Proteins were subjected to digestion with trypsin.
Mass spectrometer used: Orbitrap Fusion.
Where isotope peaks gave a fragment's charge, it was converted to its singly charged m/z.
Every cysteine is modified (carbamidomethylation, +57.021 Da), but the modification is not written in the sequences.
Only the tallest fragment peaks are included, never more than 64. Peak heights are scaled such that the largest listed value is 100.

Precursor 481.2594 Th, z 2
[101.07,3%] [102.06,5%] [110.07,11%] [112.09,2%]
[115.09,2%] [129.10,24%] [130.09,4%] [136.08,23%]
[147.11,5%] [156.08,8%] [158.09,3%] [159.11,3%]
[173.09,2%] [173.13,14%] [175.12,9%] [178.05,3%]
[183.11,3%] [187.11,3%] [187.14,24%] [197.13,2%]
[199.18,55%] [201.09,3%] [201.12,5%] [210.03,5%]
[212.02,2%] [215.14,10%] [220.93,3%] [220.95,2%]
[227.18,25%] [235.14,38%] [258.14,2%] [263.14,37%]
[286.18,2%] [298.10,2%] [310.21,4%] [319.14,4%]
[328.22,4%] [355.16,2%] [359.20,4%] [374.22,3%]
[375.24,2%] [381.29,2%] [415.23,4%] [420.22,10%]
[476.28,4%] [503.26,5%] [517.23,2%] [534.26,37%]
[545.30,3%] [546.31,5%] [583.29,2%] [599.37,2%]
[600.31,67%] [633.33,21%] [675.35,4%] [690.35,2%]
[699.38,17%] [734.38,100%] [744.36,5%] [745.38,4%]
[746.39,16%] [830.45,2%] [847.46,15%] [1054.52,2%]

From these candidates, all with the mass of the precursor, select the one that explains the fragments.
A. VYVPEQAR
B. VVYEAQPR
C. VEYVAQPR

A
Matched b and y ions by option: 6 for A, 3 for B and 2 for C.

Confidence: 99%
Peak labels: 101.07 [Imm-Q] | 102.06 [Imm-E] | 112.09 [Imm-R-NH3] | 136.08 [Imm-Y] | 158.09 [y1-NH3] | 175.12 [y1] | 235.14 [a2] | 263.14 [b2] | 355.16 [internal-PEQ] | 374.22 [y3] | 503.26 [y4] | 583.29 [y5-NH3] | 600.31 [y5] | 699.38 [y6]